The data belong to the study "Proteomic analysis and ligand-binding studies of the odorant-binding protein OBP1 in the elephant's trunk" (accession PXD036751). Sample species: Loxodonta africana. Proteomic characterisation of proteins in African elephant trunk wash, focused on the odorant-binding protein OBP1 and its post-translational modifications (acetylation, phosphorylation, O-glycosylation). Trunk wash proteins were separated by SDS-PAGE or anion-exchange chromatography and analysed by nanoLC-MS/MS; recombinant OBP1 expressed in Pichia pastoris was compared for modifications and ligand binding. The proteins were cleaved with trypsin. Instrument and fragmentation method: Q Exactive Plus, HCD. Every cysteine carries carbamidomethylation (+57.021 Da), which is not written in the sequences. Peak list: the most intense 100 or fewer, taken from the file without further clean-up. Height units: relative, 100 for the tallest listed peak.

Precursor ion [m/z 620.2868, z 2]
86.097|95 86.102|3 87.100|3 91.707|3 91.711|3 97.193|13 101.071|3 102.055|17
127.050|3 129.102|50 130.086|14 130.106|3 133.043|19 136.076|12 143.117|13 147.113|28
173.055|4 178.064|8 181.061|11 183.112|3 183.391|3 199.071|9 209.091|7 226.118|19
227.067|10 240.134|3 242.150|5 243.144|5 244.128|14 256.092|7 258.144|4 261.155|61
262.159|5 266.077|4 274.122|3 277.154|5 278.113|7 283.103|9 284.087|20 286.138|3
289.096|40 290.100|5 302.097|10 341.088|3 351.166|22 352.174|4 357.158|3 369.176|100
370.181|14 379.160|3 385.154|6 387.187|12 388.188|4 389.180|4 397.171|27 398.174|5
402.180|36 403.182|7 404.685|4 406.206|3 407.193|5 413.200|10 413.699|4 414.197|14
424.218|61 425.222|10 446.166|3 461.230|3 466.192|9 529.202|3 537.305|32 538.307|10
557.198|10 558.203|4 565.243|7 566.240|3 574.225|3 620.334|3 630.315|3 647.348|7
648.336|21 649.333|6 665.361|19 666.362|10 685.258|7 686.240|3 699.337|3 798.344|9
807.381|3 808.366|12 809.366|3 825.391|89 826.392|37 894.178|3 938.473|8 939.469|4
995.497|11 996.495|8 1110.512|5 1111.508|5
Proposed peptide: EN(+0.98)GICQLYNK
Confidence: confident
Mods: deamidation on N2 | Elemental formula: C52H82N14O19S | Monoisotopic mass: 1238.5601 Da | Mass error: -0.9 ppm | Matched intensity: 72% | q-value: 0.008 | Measured neutral mass: 1238.559 Da
Marked peaks: 86.097: imm L/I, 87.100: imm L/I M+1, 101.071: imm Q, 102.055: a1+, 129.102: y1-H2O+, 130.086: y1-NH3+, 130.106: y1-H2O+ M+1, 133.043: imm C(cam), 136.076: imm Y, 147.113: y1+, 173.055: N(+0.98)G internal, 227.067: b2-H2O+, 242.150: QL internal, 243.144: y2-H2O+, 244.128: y2-NH3+, 261.155: y2+, 262.159: y2+ M+1, 274.122: IC internal, 277.154: LY internal, 278.113: YN internal, 284.087: b3-H2O+, 286.138: N(+0.98)GI internal, 289.096: CQ internal, 290.100: CQ internal M+1, 302.097: b3+, 397.171: b4-H2O+, 398.174: b4-H2O+ M+1, 402.180: ICQ internal, 403.182: ICQ internal M+1, 404.685: y6-NH3++, 406.206: y3-H2O+, 407.193: y3-NH3+, 413.200: y6++, 413.699: y6++ M+1, 424.218: y3+, 425.222: y3+ M+1, 461.230: y7-NH3++, 537.305: y4+, 538.307: y4+ M+1, 557.198: b5-H2O+, 558.203: b5-H2O+ M+1, 565.243: CQLY internal, 648.336: y5-NH3+, 649.333: y5-NH3+ M+1, 665.361: y5+, 666.362: y5+ M+1, 685.258: b6-H2O+, 686.240: b6-NH3+, 798.344: b7-H2O+, 808.366: y6-NH3+, 809.366: y6-NH3+ M+1, 825.391: y6+, 826.392: y6+ M+1, 938.473: y7+, 939.469: y7+ M+1, 995.497: y8+, 996.495: y8+ M+1